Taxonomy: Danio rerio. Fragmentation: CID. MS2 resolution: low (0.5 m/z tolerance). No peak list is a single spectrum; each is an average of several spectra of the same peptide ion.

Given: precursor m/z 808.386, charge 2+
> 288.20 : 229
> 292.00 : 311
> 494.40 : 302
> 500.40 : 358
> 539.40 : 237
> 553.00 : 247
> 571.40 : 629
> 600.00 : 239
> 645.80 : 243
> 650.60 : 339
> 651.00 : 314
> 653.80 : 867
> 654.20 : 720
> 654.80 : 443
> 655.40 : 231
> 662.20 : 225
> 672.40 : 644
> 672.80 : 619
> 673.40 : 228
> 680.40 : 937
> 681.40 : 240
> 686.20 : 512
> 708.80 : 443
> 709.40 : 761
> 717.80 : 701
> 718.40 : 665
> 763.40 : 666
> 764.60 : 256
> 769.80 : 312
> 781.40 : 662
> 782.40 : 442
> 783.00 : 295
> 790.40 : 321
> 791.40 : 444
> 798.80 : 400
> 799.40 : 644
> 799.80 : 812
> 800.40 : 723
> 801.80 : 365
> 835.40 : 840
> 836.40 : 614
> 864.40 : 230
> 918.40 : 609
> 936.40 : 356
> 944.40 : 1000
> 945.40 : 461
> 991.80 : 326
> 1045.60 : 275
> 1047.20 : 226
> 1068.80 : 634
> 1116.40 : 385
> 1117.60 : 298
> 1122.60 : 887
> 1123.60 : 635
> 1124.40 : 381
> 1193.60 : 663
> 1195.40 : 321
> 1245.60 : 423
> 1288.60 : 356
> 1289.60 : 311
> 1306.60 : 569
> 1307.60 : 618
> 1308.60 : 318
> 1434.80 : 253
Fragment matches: {"y4": 494.40, "b4": 500.40, "b5": 571.40, "b6": 672.40, "y6": 680.40, "y6 iso1": 681.40, "y7": 781.40, "parent-H2O^2": 799.80, "b7": 835.40, "b8": 936.40, "y8": 944.40, "y8 iso1": 945.40, "y9": 1045.60, "b10": 1122.60, "b10 iso1": 1123.60, "b11": 1193.60, "y11": 1245.60, "b12": 1306.60, "b13": 1434.80}
Interpretation: WLAEATYTGEALQY [99%]
Modified residues: none
Bonds covered: 10 of 13